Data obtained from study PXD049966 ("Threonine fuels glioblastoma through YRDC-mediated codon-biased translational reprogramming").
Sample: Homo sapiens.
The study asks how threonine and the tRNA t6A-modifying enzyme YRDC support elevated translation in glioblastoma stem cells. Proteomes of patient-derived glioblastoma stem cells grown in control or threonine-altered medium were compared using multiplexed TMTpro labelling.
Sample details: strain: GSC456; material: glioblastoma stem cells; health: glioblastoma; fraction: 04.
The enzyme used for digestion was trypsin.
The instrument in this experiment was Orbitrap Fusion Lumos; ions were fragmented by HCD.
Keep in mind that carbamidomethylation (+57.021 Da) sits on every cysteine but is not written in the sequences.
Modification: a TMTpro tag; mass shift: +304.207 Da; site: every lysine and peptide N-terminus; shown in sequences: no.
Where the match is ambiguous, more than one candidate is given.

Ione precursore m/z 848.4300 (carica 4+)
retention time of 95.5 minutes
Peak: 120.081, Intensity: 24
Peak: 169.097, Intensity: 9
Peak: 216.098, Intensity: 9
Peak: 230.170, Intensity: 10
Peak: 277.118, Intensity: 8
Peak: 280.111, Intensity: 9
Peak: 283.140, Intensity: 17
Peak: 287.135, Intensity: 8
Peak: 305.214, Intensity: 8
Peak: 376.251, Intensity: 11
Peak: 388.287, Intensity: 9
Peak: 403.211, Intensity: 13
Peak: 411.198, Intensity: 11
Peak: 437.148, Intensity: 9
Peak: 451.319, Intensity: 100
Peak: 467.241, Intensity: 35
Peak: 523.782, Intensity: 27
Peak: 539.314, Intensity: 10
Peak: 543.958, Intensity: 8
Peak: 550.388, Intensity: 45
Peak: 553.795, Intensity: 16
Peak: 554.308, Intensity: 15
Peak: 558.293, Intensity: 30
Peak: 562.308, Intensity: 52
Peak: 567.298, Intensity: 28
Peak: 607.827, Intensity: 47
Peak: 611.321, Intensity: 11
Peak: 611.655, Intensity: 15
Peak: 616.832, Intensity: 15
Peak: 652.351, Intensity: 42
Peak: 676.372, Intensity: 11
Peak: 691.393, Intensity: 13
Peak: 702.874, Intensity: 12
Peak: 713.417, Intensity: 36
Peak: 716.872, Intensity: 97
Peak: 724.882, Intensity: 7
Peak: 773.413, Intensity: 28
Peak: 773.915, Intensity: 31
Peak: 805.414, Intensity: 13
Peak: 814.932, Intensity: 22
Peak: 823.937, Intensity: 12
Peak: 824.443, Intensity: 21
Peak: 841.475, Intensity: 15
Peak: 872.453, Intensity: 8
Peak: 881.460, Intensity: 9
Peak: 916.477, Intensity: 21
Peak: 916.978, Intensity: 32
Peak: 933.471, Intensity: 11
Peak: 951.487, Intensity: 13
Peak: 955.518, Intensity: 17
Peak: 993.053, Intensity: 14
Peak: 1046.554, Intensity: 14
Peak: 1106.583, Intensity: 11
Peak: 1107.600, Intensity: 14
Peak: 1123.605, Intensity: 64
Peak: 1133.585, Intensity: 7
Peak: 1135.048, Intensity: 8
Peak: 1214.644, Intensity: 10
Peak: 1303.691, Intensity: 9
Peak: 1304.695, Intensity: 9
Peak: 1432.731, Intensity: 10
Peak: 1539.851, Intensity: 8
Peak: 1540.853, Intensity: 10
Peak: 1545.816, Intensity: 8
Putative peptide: AYHEQLSVAEITNACFEPANQM[Dioxidation]VK
Certainty: probable
Formula: C135[13C]14H234N34[15N]4O47S2 | Monoisotopic mass: 3389.6881 Da | Neutral mass: 3389.691 Da
Peak labels: 120.081 F immonium, 169.097 int PA, 216.098 int TN, 277.118 int FE, 283.140 int PAN, 287.135 int TNA, 305.214 whole tag, 376.251 b1, 403.211 b4²⁺, 411.198 int PANQ, 437.148 int CFE, 451.319 y1, 467.241 b5²⁺, 523.782 b6²⁺, 539.314 b2, 550.388 y2, 553.795 y7-NH3²⁺, 558.293 b7-H2O²⁺, 562.308 y7²⁺, 567.298 b7²⁺, 607.827 b8-H2O²⁺, 616.832 b8²⁺, 652.351 b9²⁺, 676.372 b3, 713.417 y3, 716.872 b10²⁺, 773.413 b11²⁺, 773.915 b11²⁺ 13C, 805.414 b4, 814.932 b12-H2O²⁺, 823.937 b12²⁺, 824.443 y4-NH3, 841.475 y4, 872.453 b13-NH3²⁺, 916.477 b14²⁺, 916.978 b14²⁺ 13C, 933.471 b5, 955.518 y5, 1046.554 b6, 1106.583 y7-NH3, 1123.605 y7, 1133.585 b7, 1214.644 b8-H2O, 1303.691 b9, 1304.695 b9 13C, 1432.731 b10, 1545.816 b11